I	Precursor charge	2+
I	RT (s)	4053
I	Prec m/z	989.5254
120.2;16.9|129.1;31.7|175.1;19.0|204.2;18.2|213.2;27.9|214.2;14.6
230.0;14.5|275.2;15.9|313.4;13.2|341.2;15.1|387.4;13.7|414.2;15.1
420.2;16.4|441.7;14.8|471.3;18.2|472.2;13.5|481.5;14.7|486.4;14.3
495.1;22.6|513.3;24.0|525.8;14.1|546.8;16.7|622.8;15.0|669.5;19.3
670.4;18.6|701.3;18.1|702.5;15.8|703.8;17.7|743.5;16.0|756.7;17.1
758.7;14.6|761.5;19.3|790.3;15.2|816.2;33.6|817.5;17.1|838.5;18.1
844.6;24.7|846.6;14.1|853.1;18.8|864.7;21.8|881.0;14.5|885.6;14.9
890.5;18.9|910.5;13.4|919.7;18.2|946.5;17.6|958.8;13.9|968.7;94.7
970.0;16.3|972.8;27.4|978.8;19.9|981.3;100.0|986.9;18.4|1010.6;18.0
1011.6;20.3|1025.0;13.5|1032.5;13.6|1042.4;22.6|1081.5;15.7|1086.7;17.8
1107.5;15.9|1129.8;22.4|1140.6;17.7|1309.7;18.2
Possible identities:
1) RVGAEPMPGN[Deamidated]GELPILAAGK [40%]
2) other [60%]
Assigned peaks: {"204.2": "y2", "275.2": "y3", "669.5": "y7", "968.7": "y10", "1140.6": "y12", "513.3": "b5", "838.5": "b8", "1010.6": "b10", "1309.7": "b13", "129.1": "a1 or y1-H2O"}

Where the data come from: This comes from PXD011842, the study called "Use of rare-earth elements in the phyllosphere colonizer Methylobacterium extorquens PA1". Taxonomy: Methylorubrum extorquens PA1. Experimental condition: strain: PA1; material: bacterial cells. Protease used: trypsin. The mass spectrometer used was Orbitrap Fusion, with HCD as the fragmentation method. The fragment scans are low resolution (about ±0.5 m/z).